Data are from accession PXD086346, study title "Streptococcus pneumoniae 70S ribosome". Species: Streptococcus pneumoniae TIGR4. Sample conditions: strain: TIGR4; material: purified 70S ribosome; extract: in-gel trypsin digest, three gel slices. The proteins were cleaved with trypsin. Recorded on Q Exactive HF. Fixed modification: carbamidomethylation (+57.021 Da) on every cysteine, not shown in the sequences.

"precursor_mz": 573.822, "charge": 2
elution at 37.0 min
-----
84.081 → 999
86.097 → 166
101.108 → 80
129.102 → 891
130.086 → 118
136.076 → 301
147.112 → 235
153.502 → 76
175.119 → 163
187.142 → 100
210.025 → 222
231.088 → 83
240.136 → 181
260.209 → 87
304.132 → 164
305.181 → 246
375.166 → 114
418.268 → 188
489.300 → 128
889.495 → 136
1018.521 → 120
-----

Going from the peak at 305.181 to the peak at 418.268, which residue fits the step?
Taking the difference yields 113.087, in agreement with leucine or isoleucine (L/I), residue mass 113.084.

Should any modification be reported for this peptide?
Modifications to report: none.

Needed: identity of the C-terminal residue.
K, that is, lysine.

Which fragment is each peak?
K-NH3 immonium = 84.081 | L/I immonium = 86.097 | a1 = 101.108 | y1-H2O = 129.102 | y1-NH3 = 130.086 | y1 = 147.112 | b2-H2O = 240.136 | y3 = 305.181 | y4 = 418.268 | y5 = 489.300 | y9 = 889.495

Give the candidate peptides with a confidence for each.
{"KEGTEIALGTK": "99%"}